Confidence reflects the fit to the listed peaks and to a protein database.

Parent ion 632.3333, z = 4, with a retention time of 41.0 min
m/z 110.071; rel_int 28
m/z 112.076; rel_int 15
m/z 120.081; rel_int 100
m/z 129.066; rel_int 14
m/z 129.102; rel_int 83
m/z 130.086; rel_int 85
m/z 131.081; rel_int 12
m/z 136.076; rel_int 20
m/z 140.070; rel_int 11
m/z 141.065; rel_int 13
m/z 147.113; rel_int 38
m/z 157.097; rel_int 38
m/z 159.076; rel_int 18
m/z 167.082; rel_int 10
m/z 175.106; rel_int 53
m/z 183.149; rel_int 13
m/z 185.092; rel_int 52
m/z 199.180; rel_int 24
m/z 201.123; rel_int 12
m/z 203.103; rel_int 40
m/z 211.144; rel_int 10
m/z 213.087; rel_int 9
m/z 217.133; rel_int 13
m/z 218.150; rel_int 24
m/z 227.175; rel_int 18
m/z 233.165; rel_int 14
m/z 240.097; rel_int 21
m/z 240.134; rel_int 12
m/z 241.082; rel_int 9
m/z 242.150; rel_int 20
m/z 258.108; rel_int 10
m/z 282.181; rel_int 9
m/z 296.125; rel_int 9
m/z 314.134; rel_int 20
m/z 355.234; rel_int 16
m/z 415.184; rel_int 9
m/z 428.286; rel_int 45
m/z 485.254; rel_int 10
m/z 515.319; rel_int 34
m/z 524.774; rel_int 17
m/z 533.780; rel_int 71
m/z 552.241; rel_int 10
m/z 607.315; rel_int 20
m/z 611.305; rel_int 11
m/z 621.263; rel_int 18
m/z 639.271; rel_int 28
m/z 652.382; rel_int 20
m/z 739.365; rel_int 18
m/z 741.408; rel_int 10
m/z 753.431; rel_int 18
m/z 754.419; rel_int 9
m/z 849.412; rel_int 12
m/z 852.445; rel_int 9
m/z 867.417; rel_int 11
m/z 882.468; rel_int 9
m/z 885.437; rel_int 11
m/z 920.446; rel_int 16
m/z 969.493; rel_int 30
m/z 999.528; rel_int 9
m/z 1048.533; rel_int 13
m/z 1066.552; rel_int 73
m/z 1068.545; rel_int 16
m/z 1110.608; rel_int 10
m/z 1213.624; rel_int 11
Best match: TTEQEEKLQLLFPSETHSPLAK [99%]
Mods: none
Calculated monoisotopic mass: 2525.3013 Da
Precursor error: +1.1 ppm
Bonds covered: 11 of 21
Precursor neutral mass: 2525.304 Da
Residues the ladder does not order: E3-L11, P19-L20
Peaks accounted for: [(110.071, "imm. H"), (120.081, "imm. F"), (129.102, "y1-H2O"), (130.086, "y1-NH3"), (147.113, "y1"), (175.106, "a2"), (183.149, "PL-CO internal"), (185.092, "b2-H2O"), (199.180, "LL-CO internal"), (201.123, "y2-NH3"), (203.103, "b2"), (211.144, "PL internal"), (218.150, "y2"), (227.175, "LL internal"), (240.097, "EQ-H2O internal"), (242.150, "LQ internal"), (258.108, "EQ internal"), (282.181, "PLA internal"), (314.134, "b3-H2O"), (355.234, "LQL internal"), (415.184, "b7-NH3++"), (428.286, "y4"), (485.254, "y9++"), (515.319, "y5"), (524.774, "y10-H2O++"), (533.780, "y10++"), (552.241, "PSETH internal"), (607.315, "y11++"), (639.271, "PSETHS internal"), (652.382, "y6"), (753.431, "y7"), (882.468, "y8"), (969.493, "y9"), (1048.533, "y10-H2O"), (1066.552, "y10"), (1213.624, "y11")]

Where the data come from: Sample conditions: run type: standard. Fragmented by HCD. Origin: chemical peptide synthesis.